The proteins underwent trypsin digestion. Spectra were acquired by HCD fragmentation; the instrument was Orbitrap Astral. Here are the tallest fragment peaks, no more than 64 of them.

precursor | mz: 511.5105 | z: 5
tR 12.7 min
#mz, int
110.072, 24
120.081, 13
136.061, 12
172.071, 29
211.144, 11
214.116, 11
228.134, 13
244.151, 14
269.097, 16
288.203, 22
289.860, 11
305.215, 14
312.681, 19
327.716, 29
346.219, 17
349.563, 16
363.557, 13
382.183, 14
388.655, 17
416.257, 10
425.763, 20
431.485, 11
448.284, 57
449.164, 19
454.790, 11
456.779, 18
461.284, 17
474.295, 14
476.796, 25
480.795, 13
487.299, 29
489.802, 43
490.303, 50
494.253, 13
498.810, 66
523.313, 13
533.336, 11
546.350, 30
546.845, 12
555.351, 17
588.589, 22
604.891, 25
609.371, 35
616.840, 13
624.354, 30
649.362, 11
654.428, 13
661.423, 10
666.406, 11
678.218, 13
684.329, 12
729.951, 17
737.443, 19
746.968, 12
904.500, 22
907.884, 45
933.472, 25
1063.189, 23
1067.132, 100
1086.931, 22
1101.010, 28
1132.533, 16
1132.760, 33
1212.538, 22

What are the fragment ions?
288.20 is y2 +LR, 416.26 is y3 +Q, 487.30 is y4 +A, 244.15 is y4++, 624.35 is y5 +H, 312.68 is y5++, 737.44 is y6 +L, 425.76 is y7++ +L, 474.30 is y8++ +P, 616.84 is y11++ +NGN, 654.43 is b3 +[+304.2071]-LVH, 327.72 is b3++, 448.28 is b5++ +LQ, 498.81 is b6++ +T, 555.35 is b7++ +L, 604.89 is b8++ +V, 661.42 is b9++ +L, 746.97 is b11++ +NG, 489.80 is b6-H2O++, 490.30 is b6-NH3++, 546.35 is b7-H2O++, 546.85 is b7-NH3++, 172.07 is internal NG, 211.14 is internal PL, 228.13 is internal LN, 461.28 is internal PLLH, 110.07 is immonium H, 305.22 is whole tag

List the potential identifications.
[+304.2071]-LVHLQTLVLNGNPLLHAQLR
Estimated confidence: confident, 99%
Alternative assignments: none

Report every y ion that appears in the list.
y2, y3, y4, y5, y6, y7, y8 and y11.

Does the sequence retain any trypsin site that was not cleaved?
No.

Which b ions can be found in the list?
b3, b5, b6, b7, b8, b9 and b11.